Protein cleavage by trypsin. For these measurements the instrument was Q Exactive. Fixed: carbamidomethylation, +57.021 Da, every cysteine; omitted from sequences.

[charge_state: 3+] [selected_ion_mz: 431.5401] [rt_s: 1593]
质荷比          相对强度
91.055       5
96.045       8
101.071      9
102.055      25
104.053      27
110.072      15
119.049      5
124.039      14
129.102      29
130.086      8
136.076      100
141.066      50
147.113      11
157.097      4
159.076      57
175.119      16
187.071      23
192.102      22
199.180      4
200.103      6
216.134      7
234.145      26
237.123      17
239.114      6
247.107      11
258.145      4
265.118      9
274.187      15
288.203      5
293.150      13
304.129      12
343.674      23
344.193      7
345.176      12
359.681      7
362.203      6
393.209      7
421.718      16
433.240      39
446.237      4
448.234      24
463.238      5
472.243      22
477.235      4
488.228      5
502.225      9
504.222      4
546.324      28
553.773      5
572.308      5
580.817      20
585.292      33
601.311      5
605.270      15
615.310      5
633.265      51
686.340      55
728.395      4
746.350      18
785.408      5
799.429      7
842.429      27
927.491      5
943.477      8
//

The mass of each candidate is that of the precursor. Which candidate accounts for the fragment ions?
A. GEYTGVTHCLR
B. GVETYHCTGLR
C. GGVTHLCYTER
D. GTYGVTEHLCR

A.

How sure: high
What each peak is: y1 175.12; y2 288.20; y3 448.23; y4 585.29; y4²⁺ 293.15; y5 686.34; y5²⁺ 343.67; y6 785.41; y6²⁺ 393.21; y7 842.43; y7²⁺ 421.72; y8 943.48; y8²⁺ 472.24; y9²⁺ 553.77; b2 187.07; y8-H2O²⁺ 463.24; a2 159.08; int(GV-CO) 129.10; int(GV) 157.10; int(YT-CO) 237.12; int(TH) 239.11; int(YT-H2O) 247.11; int(TGV) 258.15; int(YT) 265.12; imm. E 102.06; imm. H 110.07; imm. Y 136.08
Probably mixed in: MSREEILAQSK (3+), giving y1 147.11; y2 234.15; y3 362.20; y4 433.24; b4 504.22; y5 546.32; b5 633.27; b6 746.35